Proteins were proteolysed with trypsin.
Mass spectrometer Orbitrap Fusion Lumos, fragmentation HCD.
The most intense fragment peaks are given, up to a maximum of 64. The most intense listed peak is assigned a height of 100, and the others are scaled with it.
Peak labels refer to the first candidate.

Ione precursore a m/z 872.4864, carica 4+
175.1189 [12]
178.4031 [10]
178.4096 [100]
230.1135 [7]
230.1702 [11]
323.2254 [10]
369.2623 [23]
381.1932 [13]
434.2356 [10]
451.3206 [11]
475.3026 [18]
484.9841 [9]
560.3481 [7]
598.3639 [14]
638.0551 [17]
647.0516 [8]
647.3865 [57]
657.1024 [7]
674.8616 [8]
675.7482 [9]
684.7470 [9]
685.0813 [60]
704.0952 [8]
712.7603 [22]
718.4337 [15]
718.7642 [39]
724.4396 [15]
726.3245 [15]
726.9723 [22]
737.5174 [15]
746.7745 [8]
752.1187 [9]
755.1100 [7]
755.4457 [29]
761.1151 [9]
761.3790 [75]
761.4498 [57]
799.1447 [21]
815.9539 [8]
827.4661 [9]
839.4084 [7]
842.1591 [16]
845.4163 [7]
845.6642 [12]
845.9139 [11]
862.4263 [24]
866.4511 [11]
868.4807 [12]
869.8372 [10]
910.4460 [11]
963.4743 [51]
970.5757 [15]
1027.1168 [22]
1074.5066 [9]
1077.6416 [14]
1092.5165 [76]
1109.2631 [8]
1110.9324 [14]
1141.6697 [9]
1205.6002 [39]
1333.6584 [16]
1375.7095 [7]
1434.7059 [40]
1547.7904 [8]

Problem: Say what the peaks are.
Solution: y1 +R = 175.1189, y4 +TAS = 434.2356, y7 +PTE = 761.3790, y7++ = 381.1932, y8 +T = 862.4263, y9 +T = 963.4743, y10 +E = 1092.5165, y11 +I = 1205.6002, y12 +Q = 1333.6584, y13 +T = 1434.7059, y14 +I = 1547.7904, y22++ = 1375.7095, b1 +(+304.21)-K(+304.21) = 737.5174, b1++ = 369.2623, b3++ +PD = 475.3026, b5++ +AK(+304.21) = 726.9723, b5+++ = 484.9841, b7+++ +PE = 560.3481, b8+++ +N = 598.3639, b9++ +F = 970.5757, b9+++ = 647.3865, b10++ +I = 1027.1168, b10+++ = 685.0813, b11++ +T = 1077.6416, b11+++ = 718.7642, b12++ +Q = 1141.6697, b12+++ = 761.4498, b13+++ +I = 799.1447, b14+++ +E = 842.1591, y10-H2O = 1074.5066, int TQ = 230.1135

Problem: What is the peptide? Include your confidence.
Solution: (+304.21)-K(+304.21)PDAK(+304.21)PENFITQIETTPTETASR (0.99)

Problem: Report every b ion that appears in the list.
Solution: b1, b3, b5, b7, b8, b9, b10, b11, b12, b13 and b14.